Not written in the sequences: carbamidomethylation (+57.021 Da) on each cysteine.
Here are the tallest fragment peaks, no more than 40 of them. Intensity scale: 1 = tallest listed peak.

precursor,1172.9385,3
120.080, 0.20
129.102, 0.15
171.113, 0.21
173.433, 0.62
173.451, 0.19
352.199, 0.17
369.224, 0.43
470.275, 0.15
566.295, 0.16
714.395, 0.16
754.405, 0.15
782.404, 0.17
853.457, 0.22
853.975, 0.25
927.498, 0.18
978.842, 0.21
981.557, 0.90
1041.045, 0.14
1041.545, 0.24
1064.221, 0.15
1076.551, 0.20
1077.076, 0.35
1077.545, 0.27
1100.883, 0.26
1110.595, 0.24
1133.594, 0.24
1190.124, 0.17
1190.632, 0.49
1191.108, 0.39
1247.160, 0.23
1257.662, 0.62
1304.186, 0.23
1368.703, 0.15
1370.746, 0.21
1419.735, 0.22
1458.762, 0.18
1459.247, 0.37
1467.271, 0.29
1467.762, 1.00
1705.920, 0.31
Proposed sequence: LSQGPTPTENLNLANNFPTHIFEPAVMLTPPR
Estimated confidence: fairly high
Modifications: none
Molecular formula: C158H246N42O47S
Precursor mass error: +1.9 ppm
Share of listed intensity explained: 47%
Cleavages seen: 14 of 31
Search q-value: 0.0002
Protein: Spindle and centriole-associated protein 1 (Spice1, Q8C804)
Observed mass: 3515.794 Da
Residues the ladder does not order: L1-T6, P7-T8, E9-L11, N12-L13, N15-F17, P18-T19, P24-V26, M27-L28, P30-R32
Identified fragments:
981.557	y9
1257.662	y11
369.224	y3
1705.920	y15
1467.271	y26^2+
1110.595	y10
1041.545	y18^2+ M+1
853.457	y15^2+
171.113	int(AV)
1370.746	y12
1076.551	y19^2+
120.080	imm(F)
352.199	y3-NH3
1190.124	y21^2+
782.404	b8
566.295	b6-H2O
714.395	y6
470.275	y4
754.405	y13^2+
1041.045	y18^2+

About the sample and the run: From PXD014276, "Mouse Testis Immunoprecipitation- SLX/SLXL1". Sample source (organism): Mus musculus. Immunoprecipitation of SLX/SLXL1 from mouse testis lysate followed by mass spectrometry. Testes from wild type, Slx knockout, Slxl1 knockout and double knockout males were compared to identify interacting proteins. Protein digestion was performed with trypsin. Fragmentation mode: HCD.